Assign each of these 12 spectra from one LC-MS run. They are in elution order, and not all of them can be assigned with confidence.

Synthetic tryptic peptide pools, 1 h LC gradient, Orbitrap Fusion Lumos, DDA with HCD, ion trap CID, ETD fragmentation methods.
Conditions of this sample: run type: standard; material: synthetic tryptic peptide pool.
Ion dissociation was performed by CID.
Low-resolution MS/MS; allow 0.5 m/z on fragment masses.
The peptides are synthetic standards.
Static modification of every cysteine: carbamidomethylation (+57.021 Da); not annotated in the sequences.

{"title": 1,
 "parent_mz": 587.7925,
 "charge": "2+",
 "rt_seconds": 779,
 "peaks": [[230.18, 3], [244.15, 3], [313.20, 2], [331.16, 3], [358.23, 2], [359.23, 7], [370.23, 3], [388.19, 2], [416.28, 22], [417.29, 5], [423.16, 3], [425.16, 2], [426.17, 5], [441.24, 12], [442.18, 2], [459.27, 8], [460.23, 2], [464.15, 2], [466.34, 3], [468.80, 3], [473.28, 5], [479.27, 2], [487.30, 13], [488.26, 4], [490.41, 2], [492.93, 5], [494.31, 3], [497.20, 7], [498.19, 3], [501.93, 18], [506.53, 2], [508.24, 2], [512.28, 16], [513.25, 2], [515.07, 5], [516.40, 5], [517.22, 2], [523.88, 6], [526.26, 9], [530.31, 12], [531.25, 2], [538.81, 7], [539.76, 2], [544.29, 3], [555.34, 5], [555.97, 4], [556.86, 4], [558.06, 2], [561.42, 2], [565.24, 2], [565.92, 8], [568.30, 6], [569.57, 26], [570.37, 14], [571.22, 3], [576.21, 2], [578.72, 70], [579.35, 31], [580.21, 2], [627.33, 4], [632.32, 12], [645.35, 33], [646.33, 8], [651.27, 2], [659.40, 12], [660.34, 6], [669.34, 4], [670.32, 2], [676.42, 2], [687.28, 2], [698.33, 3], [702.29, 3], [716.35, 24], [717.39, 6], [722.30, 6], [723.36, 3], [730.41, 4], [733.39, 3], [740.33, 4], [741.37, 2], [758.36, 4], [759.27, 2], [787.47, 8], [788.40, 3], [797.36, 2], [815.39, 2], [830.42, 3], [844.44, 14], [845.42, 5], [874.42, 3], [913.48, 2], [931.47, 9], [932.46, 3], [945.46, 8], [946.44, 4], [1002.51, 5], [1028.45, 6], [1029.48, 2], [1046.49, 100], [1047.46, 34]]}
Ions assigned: no assignments
Candidate peptides: unassigned

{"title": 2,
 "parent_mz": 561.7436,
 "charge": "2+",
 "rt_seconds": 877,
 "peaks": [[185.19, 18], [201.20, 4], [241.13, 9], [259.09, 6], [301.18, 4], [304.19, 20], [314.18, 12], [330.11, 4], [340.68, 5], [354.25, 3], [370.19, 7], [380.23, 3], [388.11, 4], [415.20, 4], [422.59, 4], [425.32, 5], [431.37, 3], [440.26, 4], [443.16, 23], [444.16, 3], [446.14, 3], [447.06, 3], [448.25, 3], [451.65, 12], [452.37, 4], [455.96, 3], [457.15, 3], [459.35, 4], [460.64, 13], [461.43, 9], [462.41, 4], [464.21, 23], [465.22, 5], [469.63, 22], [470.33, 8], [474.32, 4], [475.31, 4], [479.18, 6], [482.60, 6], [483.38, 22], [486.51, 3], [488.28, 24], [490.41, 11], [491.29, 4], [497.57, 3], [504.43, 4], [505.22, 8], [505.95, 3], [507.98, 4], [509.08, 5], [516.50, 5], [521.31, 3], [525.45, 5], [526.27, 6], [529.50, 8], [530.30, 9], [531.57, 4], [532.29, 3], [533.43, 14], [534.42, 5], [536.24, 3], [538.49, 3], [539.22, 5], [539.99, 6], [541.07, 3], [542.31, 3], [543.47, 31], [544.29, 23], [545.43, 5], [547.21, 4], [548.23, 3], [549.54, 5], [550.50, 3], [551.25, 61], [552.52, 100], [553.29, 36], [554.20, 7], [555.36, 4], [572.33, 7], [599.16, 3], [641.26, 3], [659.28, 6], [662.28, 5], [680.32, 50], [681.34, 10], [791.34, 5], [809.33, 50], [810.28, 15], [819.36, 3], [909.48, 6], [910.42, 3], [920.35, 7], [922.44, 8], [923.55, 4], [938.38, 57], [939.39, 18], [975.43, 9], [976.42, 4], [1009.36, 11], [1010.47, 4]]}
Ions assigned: b2 (185.19); y2 (304.19); b3 (314.18); b4-H2O (425.32); b4 (443.16); b4 isotope (444.16); y3 (464.21); y3 isotope (465.22); y7²⁺ (469.63); b8²⁺ (488.28); y4 (551.25); precursor-H2O²⁺ (552.52); b5 (572.33); b6-H2O (641.26); b6 (659.28); y5-H2O (662.28); y5 (680.32); y5 isotope (681.34); y6 (809.33); y6 isotope (810.28); b7 (819.36); y7-H2O (920.35); y7 (938.38); y7 isotope (939.39); b8 (975.43); b8 isotope (976.42); y8 (1009.36); y8 isotope (1010.47)
Candidate peptides:
1) LAEEESCRE - 0.99

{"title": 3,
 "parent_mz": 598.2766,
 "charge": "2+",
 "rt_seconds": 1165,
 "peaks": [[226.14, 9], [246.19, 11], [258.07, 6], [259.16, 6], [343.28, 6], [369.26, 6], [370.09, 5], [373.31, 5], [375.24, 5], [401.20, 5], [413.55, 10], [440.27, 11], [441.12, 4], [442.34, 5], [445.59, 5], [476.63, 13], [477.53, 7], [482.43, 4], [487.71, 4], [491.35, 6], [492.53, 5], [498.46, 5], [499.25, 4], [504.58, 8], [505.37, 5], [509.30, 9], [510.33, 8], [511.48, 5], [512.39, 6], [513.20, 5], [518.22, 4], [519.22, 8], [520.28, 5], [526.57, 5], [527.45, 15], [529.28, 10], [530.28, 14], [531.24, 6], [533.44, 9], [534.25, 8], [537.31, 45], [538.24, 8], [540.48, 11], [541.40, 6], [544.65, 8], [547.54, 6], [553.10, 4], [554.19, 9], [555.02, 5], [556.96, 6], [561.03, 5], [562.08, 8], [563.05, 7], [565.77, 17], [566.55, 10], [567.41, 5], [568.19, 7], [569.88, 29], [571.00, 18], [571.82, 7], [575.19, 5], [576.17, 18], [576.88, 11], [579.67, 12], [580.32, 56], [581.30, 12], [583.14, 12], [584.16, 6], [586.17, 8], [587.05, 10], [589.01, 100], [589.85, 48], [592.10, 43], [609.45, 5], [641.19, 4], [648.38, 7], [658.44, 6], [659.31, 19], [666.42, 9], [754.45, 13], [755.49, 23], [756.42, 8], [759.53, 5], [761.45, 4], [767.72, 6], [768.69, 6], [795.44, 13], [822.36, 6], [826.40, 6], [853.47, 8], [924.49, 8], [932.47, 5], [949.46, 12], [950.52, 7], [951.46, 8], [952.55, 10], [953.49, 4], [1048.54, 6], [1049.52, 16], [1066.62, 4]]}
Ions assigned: b2-H2O (226.14); y3 (246.19); y4 (343.28); y5 (440.27); y5 isotope (441.12); y6 (537.31); y6 isotope (538.24); precursor-H2O²⁺ (589.01); b6-H2O (641.19); b6 (659.31); b8 (853.47); b9-H2O (932.47); y10 (952.55); y10 isotope (953.49)
Candidate peptides:
1) WGDQDGPPPGLG - 0.60

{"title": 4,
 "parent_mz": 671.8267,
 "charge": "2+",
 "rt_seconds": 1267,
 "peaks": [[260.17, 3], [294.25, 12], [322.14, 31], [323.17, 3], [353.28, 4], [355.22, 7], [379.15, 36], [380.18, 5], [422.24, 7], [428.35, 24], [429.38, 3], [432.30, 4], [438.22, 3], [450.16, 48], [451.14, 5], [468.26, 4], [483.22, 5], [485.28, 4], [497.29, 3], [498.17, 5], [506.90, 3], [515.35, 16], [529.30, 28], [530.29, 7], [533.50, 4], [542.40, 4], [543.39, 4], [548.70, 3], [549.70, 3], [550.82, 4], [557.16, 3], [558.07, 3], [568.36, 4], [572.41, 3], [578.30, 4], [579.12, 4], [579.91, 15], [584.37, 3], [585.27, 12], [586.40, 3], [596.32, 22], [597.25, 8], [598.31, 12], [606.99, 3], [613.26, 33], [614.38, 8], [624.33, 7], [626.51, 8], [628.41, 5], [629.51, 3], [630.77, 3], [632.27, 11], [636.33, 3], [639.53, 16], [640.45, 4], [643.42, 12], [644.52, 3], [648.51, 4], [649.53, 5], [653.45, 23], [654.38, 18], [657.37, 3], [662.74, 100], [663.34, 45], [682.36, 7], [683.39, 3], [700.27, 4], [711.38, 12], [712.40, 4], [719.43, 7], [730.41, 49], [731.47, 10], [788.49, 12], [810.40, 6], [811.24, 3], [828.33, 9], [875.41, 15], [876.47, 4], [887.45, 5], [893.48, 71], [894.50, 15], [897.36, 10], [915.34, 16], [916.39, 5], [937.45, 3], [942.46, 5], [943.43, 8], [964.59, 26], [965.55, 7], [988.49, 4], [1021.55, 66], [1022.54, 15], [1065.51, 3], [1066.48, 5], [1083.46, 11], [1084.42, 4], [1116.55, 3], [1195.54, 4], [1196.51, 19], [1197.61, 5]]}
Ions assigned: y2 (260.17); a3 (294.25); b3 (322.14); b4 (379.15); b4 isotope (380.18); a5 (422.24); y4 (428.35); y4 isotope (429.38); b5 (450.16); b5 isotope (451.14); y5-H2O (497.29); y5 (515.35); y11²⁺ (579.91); a6 (585.27); b6 (613.26); b6 isotope (614.38); y6 (643.42); y6 isotope (644.52); precursor-H2O²⁺ (662.74); b7-H2O (682.36); b7-H2O isotope (683.39); b7 (700.27); y7 (730.41); y7 isotope (731.47); b8-H2O (810.40); b8 (828.33); y8-H2O (875.41); y8 (893.48); y8 isotope (894.50); b9-H2O (897.36); b9 (915.34); b9 isotope (916.39); y9 (964.59); y9 isotope (965.55); y10 (1021.55); y10 isotope (1022.54); b11-H2O (1065.51); b11-NH3 (1066.48); b11 (1083.46); b11 isotope (1084.42); b12 (1196.51); b12 isotope (1197.61)
Candidate peptides:
1) SD[-18.0106]HGAYSQSPAIK - 0.80
2) S[-18.0106]DHGAYSQSPAIK - 0.10
These differ only in where the modification sits.

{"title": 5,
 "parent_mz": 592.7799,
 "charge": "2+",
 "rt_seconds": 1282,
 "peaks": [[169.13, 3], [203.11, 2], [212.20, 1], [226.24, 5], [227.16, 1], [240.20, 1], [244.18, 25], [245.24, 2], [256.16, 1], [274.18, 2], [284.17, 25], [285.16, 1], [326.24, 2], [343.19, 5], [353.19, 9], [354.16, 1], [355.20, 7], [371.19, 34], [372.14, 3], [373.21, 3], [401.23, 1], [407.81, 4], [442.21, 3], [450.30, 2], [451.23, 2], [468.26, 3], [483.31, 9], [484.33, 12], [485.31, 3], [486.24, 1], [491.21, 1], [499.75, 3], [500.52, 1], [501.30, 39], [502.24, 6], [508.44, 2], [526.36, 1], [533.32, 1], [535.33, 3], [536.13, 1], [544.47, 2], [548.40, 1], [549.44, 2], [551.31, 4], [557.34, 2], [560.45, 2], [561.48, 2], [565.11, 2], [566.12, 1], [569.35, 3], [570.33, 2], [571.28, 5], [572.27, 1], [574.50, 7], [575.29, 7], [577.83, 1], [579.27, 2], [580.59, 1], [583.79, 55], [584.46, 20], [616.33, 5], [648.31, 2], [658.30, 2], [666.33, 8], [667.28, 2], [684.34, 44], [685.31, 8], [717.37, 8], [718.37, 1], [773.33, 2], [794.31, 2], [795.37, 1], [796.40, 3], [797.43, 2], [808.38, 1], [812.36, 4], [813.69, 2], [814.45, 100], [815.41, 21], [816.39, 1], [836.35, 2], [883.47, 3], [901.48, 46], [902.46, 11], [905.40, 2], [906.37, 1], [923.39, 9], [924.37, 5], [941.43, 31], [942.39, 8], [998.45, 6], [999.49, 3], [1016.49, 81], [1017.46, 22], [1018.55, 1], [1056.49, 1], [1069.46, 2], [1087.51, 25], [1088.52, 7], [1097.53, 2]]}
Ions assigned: b2 (169.13); y2-H2O (226.24); y2 (244.18); b3 (284.17); a4 (343.19); b4-H2O (353.19); b4-H2O isotope (354.16); y3-H2O (355.20); b4 (371.19); b4 isotope (372.14); y3 (373.21); y7²⁺ (407.81); b5 (468.26); y4-H2O (483.31); y4-NH3 (484.33); y4-NH3 isotope (485.31); y4 (501.30); y4 isotope (502.24); b6-H2O (551.31); b6 (569.35); precursor-H2O²⁺ (583.79); y5 (616.33); b7-H2O (666.33); b7-H2O isotope (667.28); b7 (684.34); b7 isotope (685.31); y6 (717.37); y6 isotope (718.37); y7-H2O (796.40); b8 (812.36); y7 (814.45); y7 isotope (815.41); y8-H2O (883.47); y8 (901.48); y8 isotope (902.46); b9-H2O (923.39); b9 (941.43); b9 isotope (942.39); y9-H2O (998.45); y9 (1016.49); y9 isotope (1017.46); y10 (1087.51); y10 isotope (1088.52)
Candidate peptides:
1) PADSPTDQEPK - 0.99

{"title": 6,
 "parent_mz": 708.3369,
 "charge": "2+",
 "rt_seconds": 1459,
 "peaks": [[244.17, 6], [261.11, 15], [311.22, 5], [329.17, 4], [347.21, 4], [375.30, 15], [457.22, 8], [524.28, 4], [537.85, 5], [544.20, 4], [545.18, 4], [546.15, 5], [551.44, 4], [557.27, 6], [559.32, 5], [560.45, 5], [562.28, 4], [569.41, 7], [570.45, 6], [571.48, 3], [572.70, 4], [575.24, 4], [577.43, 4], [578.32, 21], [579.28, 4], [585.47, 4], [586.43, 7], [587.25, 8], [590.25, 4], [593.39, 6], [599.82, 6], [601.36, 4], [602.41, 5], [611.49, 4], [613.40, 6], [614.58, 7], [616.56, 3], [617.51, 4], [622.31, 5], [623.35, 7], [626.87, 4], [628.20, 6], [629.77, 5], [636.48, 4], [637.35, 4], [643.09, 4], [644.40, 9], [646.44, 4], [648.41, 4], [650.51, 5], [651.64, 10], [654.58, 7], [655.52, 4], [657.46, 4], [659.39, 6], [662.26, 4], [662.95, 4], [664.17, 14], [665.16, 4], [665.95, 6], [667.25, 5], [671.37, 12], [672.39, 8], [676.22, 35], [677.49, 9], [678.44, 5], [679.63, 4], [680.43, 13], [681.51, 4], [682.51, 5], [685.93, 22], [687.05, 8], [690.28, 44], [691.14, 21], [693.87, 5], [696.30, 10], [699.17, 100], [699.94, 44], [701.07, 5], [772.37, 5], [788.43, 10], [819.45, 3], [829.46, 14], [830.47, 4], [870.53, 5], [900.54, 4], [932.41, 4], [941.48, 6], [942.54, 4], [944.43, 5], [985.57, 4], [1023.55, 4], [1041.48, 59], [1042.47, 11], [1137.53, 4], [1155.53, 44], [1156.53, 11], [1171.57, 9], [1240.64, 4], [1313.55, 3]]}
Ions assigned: b2 (261.11); y3-H2O (311.22); y3 (329.17); a3 (347.21); b3 (375.30); y4 (457.22); a5 (559.32); y11²⁺ (578.32); b5 (587.25); b6 (644.40); y6 (671.37); precursor-H2O²⁺ (699.17); y7 (772.37); y8 (829.46); y8 isotope (830.47); b9-H2O (941.48); y9 (944.43); y10-H2O (1023.55); y10 (1041.48); y10 isotope (1042.47); y11-H2O (1137.53); y11 (1155.53); y11 isotope (1156.53)
Candidate peptides:
1) LM[+15.9949]NPDGTTLQD[-18.0106]GR - 0.85

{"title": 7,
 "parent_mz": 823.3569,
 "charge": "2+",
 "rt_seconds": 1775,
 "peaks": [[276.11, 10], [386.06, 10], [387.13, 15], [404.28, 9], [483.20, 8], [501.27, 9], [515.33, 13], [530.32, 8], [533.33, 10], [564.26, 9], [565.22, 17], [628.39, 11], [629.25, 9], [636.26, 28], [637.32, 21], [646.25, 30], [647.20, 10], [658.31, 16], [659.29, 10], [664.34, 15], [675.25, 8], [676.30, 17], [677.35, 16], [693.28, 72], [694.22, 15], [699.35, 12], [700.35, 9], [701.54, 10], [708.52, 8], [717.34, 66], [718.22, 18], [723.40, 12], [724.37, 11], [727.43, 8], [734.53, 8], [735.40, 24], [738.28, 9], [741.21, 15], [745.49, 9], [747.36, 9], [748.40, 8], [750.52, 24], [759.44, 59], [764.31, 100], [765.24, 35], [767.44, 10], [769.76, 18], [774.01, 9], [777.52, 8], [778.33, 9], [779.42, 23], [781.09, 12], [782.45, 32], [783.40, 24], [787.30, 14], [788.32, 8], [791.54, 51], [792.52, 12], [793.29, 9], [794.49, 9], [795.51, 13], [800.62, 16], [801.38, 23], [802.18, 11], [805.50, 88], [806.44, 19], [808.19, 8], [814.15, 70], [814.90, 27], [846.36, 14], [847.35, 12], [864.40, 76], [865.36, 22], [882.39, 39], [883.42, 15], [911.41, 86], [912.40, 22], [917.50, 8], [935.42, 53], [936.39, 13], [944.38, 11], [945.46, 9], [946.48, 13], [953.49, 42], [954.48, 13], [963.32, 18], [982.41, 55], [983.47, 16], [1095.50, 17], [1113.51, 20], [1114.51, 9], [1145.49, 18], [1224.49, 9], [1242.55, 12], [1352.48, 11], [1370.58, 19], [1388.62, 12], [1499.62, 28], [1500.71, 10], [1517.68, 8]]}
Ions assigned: no assignments
Candidate peptides: unknown

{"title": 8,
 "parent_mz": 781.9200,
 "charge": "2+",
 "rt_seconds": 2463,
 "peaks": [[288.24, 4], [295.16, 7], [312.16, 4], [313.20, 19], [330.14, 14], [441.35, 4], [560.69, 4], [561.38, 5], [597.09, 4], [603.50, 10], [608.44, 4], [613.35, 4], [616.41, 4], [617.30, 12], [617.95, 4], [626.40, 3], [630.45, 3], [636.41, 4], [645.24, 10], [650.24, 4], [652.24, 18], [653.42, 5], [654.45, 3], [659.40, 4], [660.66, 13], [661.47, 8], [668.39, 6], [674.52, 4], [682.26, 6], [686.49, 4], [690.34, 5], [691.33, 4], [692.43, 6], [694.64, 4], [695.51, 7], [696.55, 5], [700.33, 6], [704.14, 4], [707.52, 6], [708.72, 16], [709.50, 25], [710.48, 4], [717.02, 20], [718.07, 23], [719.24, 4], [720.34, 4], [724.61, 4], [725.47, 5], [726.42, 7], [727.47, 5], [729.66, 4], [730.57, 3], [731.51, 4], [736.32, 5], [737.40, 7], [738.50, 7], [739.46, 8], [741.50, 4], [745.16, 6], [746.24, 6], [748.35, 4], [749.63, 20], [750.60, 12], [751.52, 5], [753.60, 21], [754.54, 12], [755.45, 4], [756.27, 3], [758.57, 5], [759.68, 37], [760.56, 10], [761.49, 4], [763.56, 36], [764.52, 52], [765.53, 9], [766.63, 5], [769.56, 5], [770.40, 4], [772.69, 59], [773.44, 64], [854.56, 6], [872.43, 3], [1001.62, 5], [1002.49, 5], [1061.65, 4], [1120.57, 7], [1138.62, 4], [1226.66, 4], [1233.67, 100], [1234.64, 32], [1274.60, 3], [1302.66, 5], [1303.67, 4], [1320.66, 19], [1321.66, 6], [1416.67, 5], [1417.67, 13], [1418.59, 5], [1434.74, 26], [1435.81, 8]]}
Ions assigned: no assignments
Candidate peptides: no confident match

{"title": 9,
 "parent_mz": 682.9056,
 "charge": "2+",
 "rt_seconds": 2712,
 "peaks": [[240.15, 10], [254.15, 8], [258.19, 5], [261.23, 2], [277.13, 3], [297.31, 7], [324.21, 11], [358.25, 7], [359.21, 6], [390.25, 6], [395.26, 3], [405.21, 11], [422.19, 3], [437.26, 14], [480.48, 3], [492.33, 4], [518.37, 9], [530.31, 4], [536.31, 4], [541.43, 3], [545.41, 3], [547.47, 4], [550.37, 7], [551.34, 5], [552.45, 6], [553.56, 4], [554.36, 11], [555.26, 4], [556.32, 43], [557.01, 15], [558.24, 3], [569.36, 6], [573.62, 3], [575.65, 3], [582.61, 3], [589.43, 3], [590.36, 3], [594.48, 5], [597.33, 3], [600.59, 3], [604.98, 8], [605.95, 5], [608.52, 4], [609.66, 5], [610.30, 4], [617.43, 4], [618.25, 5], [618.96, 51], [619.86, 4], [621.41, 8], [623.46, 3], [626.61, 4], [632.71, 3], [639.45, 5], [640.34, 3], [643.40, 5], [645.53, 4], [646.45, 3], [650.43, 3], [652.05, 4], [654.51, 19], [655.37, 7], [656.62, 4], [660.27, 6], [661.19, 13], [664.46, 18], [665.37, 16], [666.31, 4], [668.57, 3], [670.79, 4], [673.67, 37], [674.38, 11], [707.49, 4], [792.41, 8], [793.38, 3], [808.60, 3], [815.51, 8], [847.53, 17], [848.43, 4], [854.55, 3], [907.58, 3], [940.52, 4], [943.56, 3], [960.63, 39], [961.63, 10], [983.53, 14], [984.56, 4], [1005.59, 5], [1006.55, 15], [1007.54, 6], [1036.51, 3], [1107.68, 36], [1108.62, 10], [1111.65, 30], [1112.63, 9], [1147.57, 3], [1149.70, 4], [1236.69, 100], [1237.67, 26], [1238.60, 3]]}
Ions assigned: no assignments
Candidate peptides: not identified

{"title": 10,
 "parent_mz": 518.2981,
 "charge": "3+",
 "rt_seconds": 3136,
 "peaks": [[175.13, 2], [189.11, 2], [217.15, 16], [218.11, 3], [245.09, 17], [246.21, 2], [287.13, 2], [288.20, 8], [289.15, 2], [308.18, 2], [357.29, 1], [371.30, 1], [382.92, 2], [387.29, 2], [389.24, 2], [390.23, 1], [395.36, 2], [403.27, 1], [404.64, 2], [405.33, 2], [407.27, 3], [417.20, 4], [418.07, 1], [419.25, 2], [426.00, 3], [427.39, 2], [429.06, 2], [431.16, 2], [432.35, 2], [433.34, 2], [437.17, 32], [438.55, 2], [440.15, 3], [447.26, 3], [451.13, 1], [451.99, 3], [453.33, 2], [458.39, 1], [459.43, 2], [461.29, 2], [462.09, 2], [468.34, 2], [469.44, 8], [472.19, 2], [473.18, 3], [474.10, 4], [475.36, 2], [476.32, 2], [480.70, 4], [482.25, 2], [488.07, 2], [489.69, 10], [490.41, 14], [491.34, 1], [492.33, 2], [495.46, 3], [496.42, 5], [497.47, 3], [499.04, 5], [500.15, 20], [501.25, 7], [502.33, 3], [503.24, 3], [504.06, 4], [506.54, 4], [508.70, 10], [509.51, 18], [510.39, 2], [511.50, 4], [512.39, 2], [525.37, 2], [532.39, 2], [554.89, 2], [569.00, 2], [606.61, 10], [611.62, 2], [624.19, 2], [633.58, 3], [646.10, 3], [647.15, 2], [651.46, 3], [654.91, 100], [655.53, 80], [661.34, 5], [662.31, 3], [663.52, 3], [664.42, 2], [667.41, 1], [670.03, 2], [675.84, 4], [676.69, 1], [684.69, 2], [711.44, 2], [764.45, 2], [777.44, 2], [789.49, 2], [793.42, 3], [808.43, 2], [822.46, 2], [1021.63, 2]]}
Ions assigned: y1 (175.13); a2 (217.15); b2 (245.09); y2 (288.20); y6²⁺ (395.36); y3 (417.20); y3 isotope (418.07); y11³⁺ (437.17); y10²⁺ (606.61); b6 (651.46); y11²⁺ (654.91); y5 (661.34); y5 isotope (662.31); b7 (764.45)
Candidate peptides:
1) [+26.0157]-FAPPLVIKEDELR - 0.85

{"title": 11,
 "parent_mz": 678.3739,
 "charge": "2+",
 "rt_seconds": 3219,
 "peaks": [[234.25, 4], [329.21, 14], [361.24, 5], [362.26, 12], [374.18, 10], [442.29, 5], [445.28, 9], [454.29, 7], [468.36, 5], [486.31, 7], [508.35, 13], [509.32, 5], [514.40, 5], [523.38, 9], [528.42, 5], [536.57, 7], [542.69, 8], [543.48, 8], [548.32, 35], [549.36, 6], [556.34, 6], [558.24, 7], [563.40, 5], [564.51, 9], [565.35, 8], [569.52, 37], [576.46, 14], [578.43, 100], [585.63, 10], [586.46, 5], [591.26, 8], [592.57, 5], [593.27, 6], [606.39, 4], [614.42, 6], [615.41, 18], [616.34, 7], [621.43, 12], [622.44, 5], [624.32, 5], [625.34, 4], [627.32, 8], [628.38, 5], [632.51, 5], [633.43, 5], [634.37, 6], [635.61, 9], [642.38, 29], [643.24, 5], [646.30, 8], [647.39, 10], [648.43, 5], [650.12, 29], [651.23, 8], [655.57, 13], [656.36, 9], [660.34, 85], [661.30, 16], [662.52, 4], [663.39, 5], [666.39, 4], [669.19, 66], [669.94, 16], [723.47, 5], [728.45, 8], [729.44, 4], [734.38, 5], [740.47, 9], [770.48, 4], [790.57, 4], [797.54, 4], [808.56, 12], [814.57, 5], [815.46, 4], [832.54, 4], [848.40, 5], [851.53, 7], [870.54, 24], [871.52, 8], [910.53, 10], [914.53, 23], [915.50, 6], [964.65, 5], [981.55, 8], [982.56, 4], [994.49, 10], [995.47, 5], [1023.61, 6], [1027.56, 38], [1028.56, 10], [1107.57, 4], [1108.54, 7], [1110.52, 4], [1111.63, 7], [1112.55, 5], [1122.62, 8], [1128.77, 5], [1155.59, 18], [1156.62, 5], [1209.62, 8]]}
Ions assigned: y2 (234.25); b3 (329.21); y4 (362.26); b4 (442.29); y5 (548.32); y5 isotope (549.36); y11-H2O²⁺ (569.52); y11²⁺ (578.43); y6 (647.39); y6 isotope (648.43); precursor-H2O²⁺ (669.19); b8-H2O (790.57); b8 (808.56); y9 (914.53); y9 isotope (915.50); b9 (994.49); b9 isotope (995.47); a10 (1023.61); y10 (1027.56); y10 isotope (1028.56); b11 (1122.62); y11 (1155.59); y11 isotope (1156.62); b12 (1209.62)
Candidate peptides:
1) SIQLD[-18.0106]GLVWGASK - 0.85

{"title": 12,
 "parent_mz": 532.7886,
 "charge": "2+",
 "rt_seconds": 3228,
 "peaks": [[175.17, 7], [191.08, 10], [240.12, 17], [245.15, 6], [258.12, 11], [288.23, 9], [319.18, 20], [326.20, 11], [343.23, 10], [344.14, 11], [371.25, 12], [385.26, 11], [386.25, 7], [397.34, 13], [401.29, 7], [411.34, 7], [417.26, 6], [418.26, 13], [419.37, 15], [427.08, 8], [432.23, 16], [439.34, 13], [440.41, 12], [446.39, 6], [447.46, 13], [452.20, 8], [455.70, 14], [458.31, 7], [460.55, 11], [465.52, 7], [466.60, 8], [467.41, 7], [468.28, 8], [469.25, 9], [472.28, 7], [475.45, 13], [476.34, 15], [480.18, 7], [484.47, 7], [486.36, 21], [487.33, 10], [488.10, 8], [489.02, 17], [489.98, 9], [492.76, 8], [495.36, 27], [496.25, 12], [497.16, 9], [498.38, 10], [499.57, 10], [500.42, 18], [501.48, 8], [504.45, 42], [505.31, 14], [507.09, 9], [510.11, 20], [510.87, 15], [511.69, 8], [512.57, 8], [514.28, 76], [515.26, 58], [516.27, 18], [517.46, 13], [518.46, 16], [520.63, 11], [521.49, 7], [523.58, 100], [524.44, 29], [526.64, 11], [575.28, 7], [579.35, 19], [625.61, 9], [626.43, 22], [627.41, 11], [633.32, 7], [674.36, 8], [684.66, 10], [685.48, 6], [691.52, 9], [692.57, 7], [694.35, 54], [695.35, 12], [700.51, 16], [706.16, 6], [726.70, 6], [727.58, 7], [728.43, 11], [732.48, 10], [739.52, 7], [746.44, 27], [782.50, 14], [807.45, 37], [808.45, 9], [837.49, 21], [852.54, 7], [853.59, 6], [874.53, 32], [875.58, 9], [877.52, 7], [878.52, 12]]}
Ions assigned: y2 (191.08); b3-H2O (240.12); b3 (258.12); y3 (319.18); a4 (343.23); b4 (371.25); y4 (432.23); a5 (458.31); b5-H2O (468.28); b5 (486.36); y9²⁺ (504.45); precursor-H2O²⁺ (523.58); y5 (579.35); b6 (633.32); y6 (694.35); y6 isotope (695.35); b7-H2O (728.43); b7 (746.44); y7 (807.45); y7 isotope (808.45); b8 (874.53); b8 isotope (875.58)
Candidate peptides:
1) GSLLDFLKDG - 0.99